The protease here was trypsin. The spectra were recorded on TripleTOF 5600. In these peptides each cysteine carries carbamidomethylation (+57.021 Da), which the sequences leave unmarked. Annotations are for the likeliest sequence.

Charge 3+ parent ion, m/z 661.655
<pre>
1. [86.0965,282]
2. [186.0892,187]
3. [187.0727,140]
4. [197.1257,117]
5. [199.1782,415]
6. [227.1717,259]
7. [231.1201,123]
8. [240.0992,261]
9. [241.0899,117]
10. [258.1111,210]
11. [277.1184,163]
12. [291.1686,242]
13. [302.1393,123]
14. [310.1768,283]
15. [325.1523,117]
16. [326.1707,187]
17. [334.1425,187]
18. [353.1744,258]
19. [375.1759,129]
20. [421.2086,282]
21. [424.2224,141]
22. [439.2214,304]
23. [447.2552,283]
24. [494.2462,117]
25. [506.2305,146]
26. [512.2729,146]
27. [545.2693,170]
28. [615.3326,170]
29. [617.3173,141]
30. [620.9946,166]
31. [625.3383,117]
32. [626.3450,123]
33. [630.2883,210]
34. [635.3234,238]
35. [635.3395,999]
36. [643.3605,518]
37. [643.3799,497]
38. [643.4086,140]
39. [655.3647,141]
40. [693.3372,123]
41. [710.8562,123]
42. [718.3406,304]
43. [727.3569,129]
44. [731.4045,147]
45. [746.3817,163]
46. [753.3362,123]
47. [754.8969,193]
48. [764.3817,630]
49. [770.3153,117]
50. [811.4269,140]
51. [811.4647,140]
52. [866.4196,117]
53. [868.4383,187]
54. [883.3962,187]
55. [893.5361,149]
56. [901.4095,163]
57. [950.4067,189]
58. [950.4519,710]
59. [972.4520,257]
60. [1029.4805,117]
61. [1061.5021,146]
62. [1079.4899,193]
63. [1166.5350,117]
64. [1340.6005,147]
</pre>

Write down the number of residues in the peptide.
Length: 18 residues.

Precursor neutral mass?
With 1.00728 as the proton mass, (m/z − 1.00728) × 3 = 1981.943 Da.

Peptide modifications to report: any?
Modifications to report: none.

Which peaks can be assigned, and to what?
86.0965 immonium L/I, 187.0727 internal-EG, 199.1782 a2, 227.1717 b2, 310.1768 y2, 326.1707 internal-EPV, 421.2086 y3-18, 439.2214 y3, 512.2729 b5-18, 617.3173 y5-18, 635.3395 y5, 643.3605 b6, 718.3406 y13-18^2, 746.3817 y6-18, 764.3817 y6, 950.4519 y8, 1079.4899 y9, 1166.5350 y10, 1340.6005 y12

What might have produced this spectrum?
{"LLESSLSSSEGEEPVEYK": "99%"}